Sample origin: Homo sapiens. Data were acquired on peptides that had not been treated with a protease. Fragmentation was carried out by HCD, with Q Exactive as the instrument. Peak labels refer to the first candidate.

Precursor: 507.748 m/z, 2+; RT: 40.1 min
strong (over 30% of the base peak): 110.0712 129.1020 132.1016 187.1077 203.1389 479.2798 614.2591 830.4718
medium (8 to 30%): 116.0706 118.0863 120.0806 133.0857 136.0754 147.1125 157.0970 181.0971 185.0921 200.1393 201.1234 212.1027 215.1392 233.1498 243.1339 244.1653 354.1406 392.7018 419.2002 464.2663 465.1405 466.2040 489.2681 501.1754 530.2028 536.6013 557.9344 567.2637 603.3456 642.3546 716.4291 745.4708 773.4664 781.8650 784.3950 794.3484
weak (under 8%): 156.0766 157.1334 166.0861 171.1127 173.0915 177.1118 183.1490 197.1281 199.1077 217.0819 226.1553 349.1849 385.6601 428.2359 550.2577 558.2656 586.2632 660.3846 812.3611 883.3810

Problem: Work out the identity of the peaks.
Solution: y1 at 132.1016 | y2 at 203.1389 | b2 at 217.0819 | b3 at 354.1406 | b4 at 501.1754 | b5 at 614.2591 | b7 at 812.3611 | b5-64 at 550.2577 | b7-18 at 794.3484 | a5 at 586.2632 | imm H at 110.0712

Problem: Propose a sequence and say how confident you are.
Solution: SEHM(ox)LPTAL, 99%

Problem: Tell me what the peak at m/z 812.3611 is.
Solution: The ion b7 gives the peak at m/z 812.3611; it corresponds to the first 7 residues (SEHMLPT), charge 1+.

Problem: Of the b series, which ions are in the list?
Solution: b2, b3, b4, b5 and b7.

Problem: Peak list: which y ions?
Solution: y1 and y2.